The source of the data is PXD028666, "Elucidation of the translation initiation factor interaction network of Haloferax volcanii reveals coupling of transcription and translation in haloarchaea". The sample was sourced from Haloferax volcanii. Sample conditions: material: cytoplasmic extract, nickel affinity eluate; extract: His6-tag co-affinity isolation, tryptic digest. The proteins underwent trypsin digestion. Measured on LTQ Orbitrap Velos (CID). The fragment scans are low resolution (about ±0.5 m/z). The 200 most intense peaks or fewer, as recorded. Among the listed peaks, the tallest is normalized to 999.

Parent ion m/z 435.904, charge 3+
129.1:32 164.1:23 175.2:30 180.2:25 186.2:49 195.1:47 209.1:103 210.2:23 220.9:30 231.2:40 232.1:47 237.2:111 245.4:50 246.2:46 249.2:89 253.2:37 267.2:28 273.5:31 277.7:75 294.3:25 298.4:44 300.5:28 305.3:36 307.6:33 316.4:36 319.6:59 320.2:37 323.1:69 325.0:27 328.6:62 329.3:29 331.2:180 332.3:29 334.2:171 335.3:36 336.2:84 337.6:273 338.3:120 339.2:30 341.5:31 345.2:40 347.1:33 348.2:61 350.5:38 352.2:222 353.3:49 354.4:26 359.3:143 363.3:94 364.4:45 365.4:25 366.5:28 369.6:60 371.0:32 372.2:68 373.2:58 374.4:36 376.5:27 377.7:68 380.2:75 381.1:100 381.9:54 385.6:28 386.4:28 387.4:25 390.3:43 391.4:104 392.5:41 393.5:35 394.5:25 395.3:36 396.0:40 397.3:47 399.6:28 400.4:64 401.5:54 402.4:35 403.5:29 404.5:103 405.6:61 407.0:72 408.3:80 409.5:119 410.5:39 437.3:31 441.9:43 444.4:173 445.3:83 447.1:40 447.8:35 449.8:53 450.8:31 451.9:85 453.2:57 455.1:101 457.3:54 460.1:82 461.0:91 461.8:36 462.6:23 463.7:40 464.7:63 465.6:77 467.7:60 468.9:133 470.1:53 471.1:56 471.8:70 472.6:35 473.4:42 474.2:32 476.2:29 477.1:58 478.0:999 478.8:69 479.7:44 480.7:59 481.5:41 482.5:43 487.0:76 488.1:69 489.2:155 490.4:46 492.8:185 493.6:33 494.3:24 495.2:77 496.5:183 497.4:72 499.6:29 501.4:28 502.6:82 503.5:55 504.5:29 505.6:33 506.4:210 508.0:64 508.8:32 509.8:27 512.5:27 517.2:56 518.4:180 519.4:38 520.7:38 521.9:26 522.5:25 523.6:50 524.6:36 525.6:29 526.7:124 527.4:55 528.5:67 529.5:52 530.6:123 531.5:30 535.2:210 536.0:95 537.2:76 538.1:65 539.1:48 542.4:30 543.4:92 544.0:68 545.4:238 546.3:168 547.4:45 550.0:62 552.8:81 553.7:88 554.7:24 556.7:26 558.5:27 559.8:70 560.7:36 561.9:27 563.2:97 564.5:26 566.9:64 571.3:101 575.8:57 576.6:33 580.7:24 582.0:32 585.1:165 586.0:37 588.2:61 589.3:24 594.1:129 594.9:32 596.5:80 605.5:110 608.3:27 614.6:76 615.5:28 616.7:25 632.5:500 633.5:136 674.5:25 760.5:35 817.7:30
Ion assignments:
175.2  y1
331.2  y3
444.4  y4
545.4  y5
632.5  y6
760.5  y7
409.5  y8++
478.0  y9++
585.1  y11++
237.2  b2
352.2  b3
489.2  b4
334.2  b3-H2O
209.1  a2
381.1  y7++ or b7++
353.3  b3 isotope
490.4  b4 isotope
633.5  y6 isotope
Assignment: HVDHGKSTLVGR
ID confidence: 99%
Modifications: none | Calculated mass: 1304.6949 Da | Bonds covered: 10 of 11 | Cleavage: one end was not made by the enzyme | Residues the ladder does not order: V10-G11